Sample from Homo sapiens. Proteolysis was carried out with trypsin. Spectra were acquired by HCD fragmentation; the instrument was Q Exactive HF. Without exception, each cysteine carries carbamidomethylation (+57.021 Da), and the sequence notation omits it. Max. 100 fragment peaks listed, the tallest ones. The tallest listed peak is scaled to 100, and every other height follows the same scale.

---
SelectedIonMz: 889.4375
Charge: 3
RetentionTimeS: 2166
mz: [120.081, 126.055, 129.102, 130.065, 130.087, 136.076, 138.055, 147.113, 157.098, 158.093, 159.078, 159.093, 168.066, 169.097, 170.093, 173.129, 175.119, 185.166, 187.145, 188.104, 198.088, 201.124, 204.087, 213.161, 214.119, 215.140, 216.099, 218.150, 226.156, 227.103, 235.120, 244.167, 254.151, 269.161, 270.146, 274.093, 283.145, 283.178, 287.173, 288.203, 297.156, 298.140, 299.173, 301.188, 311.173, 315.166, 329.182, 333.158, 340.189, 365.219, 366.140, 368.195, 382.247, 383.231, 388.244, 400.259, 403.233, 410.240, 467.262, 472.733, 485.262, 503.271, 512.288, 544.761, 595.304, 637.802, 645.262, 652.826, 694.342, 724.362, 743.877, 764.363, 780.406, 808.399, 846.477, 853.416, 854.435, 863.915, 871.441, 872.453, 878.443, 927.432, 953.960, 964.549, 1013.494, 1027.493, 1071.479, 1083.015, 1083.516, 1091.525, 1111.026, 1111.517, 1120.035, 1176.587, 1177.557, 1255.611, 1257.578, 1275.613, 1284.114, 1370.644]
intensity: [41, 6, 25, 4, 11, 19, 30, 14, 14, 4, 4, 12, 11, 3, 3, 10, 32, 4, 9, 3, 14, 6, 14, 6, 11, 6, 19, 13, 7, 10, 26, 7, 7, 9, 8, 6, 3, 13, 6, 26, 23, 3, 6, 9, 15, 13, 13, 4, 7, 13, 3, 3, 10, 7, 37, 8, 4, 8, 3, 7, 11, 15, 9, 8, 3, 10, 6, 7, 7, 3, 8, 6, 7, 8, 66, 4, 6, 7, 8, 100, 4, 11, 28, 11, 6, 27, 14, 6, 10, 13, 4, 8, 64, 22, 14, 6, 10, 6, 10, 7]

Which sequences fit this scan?
VGGTLGQFYQEVLWGSPAASDDGRR
Certainty: very high, 99%

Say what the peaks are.
y20 2+ at 1120.04, imm(F) at 120.08, y3 at 388.24, y1 at 175.12, y17 2+ at 953.96, y18 2+ at 1027.49, a2 at 129.10, b4-H2O at 297.16, y21 2+ at 1176.59, int(GGT) at 216.10, imm(Y) at 136.08, y4 at 503.27, y11-NH3 at 1071.48, b2 at 157.10, int(GGT-H2O) at 198.09, int(GGTL) at 329.18, y19 2+ at 1091.53, b4 at 315.17, imm(W) at 159.09, b3 at 214.12, y9-NH3 at 927.43, y4-H2O at 485.26, y24 2+ at 1284.11, y12 2+ at 637.80, y19-NH3 2+ isotope at 1083.52, int(TL-CO) at 187.15, b5-H2O at 410.24, y20-NH3 2+ at 1111.52, y11 2+ at 544.76, y15 2+ at 808.40, y14 2+ at 743.88, y16-NH3 2+ at 863.92, y9 2+ at 472.73, y13 2+ at 694.34, y13-NH3 at 1370.64, a4 at 287.17, y19-NH3 2+ at 1083.02, int(TL) at 215.14, y24-NH3 2+ at 1275.61, int(VL) at 213.16, y23 2+ at 1255.61, int(LGQ) at 299.17, int(GT) at 159.08, int(VL-CO) at 185.17, y20-H2O 2+ at 1111.03, y1-NH3 at 158.09, int(GQF) at 333.16, b6-H2O at 467.26, int(PA) at 169.10